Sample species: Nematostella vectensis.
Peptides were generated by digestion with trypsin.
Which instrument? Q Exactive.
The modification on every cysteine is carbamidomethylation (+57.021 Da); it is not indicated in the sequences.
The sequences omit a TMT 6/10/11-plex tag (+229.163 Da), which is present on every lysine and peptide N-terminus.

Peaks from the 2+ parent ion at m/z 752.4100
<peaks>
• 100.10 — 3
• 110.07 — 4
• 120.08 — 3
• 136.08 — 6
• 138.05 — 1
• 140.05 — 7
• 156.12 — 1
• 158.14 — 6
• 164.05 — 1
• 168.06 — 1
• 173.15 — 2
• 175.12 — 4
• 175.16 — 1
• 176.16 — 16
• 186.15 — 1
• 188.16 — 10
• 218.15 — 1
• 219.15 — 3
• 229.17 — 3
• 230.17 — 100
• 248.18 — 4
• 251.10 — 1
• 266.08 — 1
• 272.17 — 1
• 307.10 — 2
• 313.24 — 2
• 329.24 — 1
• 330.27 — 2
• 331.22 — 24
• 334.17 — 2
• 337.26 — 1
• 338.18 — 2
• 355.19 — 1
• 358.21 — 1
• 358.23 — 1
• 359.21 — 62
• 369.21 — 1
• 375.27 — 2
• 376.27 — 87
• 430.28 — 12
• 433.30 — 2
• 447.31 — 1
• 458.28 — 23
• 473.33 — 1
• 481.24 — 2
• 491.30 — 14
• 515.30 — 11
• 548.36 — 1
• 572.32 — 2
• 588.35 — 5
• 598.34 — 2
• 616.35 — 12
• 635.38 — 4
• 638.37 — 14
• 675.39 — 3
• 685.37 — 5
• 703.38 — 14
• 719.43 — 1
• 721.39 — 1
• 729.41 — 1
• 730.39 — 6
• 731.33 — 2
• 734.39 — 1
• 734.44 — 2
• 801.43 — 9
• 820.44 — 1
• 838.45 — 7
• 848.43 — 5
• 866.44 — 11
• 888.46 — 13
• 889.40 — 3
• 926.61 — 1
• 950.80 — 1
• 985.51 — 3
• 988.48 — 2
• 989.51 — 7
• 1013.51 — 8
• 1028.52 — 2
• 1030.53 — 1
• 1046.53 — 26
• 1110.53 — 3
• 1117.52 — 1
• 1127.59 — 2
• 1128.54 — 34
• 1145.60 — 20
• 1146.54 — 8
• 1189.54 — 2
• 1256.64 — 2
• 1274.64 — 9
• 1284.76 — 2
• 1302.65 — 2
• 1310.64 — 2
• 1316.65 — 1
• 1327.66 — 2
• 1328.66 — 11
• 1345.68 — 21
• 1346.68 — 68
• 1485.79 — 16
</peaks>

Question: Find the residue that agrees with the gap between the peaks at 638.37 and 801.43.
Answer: The distance between the peaks is 163.06, which fits the residue mass of tyrosine (Y), 163.06.

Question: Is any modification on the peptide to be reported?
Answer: No, there is none to report.

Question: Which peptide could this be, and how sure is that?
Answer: EVGTSYFDK - 99%

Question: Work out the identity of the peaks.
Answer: {"F immonium": 120.08, "Y immonium": 136.08, "whole tag": 230.17, "internal SY": 251.10, "a1": 331.22, "b1": 359.21, "y1": 376.27, "a2": 430.28, "b2": 458.28, "y2": 491.30, "b3": 515.30, "a4": 588.35, "b4-H2O": 598.34, "b4": 616.35, "y3": 638.37, "a5": 675.39, "b5-H2O": 685.37, "b5": 703.38, "y4": 801.43, "a6": 838.45, "b6-H2O": 848.43, "b6": 866.44, "y5": 888.46, "a7": 985.51, "y6": 989.51, "b7": 1013.51, "y7-H2O": 1028.52, "y7": 1046.53, "b8-H2O": 1110.53, "y8-H2O": 1127.59, "b8": 1128.54, "y8": 1145.60}

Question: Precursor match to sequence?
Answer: Expected m/z 752.4084; deviation +2.1 ppm.